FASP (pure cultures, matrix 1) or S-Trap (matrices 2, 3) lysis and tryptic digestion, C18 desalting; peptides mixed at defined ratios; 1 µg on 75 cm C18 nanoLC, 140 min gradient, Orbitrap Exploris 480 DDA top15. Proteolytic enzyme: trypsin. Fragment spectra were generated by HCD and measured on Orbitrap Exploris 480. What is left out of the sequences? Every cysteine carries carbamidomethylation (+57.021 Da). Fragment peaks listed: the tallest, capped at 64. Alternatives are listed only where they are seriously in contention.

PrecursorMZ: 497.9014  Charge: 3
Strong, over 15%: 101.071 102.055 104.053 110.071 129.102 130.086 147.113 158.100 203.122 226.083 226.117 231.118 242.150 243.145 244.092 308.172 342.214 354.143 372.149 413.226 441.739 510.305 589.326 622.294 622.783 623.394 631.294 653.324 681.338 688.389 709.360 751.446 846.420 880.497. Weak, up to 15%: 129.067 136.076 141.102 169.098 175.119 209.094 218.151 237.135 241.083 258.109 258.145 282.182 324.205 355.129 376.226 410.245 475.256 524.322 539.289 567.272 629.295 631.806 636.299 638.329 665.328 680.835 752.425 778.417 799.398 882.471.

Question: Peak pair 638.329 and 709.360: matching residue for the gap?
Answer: Gap of 71.031 observed, consistent with residue mass 71.037 for alanine (A).

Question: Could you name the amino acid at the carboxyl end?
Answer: Lysine, i.e. K.

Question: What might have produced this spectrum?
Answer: {"MVQDTAHAYAQEK": "99%"}

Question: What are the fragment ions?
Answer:
* 101.071 = immonium Q
* 102.055 = immonium E
* 104.053 = immonium M
* 110.071 = immonium H
* 129.102 = y1-18
* 130.086 = y1-17
* 136.076 = immonium Y
* 147.113 = y1
* 203.122 = a2
* 231.118 = b2
* 258.145 = y2-18
* 475.256 = y4
* 567.272 = y10^2+
* 622.294 = y11-18^2+
* 622.783 = y11-17^2+
* 631.294 = y11^2+
* 638.329 = y5
* 680.835 = y12^2+
* 681.338 = y12^2+ isotope
* 709.360 = y6
* 846.420 = y7
Probably mixed in: IGHVEEIAK/2 at m/z 498.28, with y2 218.151, b3 308.172, y5 589.326, b6 665.328, b7 778.417, y8 882.471